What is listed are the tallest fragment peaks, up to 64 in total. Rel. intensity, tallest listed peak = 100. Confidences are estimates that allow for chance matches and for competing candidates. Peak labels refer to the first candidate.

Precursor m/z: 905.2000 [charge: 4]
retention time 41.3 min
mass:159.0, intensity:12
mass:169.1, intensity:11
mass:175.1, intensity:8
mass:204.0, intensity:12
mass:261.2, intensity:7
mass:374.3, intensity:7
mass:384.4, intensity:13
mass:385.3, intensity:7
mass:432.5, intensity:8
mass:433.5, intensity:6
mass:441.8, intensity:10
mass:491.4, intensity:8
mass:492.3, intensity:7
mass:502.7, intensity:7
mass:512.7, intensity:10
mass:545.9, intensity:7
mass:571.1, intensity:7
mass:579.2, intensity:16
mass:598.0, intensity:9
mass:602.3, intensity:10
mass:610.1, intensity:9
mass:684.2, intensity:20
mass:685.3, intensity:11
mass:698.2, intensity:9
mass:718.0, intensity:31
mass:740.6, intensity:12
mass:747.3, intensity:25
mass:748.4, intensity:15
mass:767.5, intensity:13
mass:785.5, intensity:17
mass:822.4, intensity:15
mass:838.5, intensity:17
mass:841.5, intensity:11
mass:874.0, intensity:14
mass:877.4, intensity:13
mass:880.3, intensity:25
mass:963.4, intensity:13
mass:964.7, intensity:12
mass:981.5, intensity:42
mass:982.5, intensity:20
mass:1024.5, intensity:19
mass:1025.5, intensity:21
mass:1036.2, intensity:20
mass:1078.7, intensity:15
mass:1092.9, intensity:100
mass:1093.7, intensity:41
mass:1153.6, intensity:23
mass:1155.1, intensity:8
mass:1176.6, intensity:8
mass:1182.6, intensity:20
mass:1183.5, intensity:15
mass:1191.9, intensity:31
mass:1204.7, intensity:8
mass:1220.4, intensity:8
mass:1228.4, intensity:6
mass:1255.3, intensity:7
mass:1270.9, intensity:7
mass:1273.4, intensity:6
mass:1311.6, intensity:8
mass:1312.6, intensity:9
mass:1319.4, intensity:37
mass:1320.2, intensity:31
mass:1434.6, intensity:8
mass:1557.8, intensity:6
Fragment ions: 1092.9 = b24^2+ | 981.5 = b11 | 1319.4 = y28^2+ | 1191.9 = y25^2+ | 718.0 = y15^2+ | 747.3 = y8 | 982.5 = b11 iso1 | 1036.2 = b23^2+ | 1182.6 = y25-H2O^2+ | 785.5 = b9 | 579.2 = y6 | 1078.7 = b12 | 748.4 = y8 iso1 | 767.5 = b9-H2O | 963.4 = y10 | 441.8 = b10^2+ | 698.2 = b8 | 491.4 = b11^2+ | 1434.6 = y15 | 1220.4 = b27^2+ | 1176.6 = b26^2+ | 1270.9 = y27^2+ | 374.3 = y8^2+ | 261.2 = y2
Potential peptides:
  RASAGPSASPVPSAPSSPRPAAALPASESTDPASGSSNK (confidence 90%)
From protein: Terminal nucleotidyltransferase 4B (Tent4b, Q68ED3)
Position in protein: 42-80
Protein's organism: Mus musculus

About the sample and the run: The material is from Mus musculus. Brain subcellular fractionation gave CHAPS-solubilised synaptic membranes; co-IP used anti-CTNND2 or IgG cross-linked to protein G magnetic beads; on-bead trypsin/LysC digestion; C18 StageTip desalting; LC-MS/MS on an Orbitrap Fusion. Digestion: trypsin. The fragmentation method was HCD, and the measurements were made on Orbitrap Fusion. MS2 resolution: low (0.5 m/z tolerance).